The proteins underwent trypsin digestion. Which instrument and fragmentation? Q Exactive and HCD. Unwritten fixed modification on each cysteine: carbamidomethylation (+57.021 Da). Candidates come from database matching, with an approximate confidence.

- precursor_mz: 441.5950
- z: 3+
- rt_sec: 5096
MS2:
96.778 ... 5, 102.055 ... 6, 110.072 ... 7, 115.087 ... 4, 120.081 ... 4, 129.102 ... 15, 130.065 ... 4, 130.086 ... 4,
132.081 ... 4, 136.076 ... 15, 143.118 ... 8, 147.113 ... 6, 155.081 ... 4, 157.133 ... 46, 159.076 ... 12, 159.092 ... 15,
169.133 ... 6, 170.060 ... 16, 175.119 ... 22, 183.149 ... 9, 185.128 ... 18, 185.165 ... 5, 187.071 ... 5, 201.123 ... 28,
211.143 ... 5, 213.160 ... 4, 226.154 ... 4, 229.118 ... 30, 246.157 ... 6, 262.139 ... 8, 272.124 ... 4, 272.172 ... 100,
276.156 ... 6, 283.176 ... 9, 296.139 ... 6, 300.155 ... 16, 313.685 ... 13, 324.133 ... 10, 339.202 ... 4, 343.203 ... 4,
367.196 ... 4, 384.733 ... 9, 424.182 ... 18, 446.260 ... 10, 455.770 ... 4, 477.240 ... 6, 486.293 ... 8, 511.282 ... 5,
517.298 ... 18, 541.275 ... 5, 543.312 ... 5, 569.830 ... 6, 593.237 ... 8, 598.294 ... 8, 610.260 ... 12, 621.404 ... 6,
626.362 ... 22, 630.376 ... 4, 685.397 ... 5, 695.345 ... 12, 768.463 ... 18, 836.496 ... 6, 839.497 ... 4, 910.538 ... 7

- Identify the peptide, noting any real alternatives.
  ALVEAAPKPIKEG
Chance of being right: 99%

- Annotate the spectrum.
  102.06 -> immonium E, 157.13 -> a2, 185.13 -> b2, 187.07 -> y2-H2O, 272.12 -> int(EAA), 300.16 -> int(VEA), 384.73 -> y7(2+), 446.26 -> y4, 455.77 -> y9(2+), 511.28 -> y10-H2O(2+), 543.31 -> y5, 569.83 -> y11(2+), 626.36 -> y12(2+), 768.46 -> y7, 839.50 -> y8, 910.54 -> y9

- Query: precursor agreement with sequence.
  We calculate m/z 441.5941, so the error is +2.0 ppm.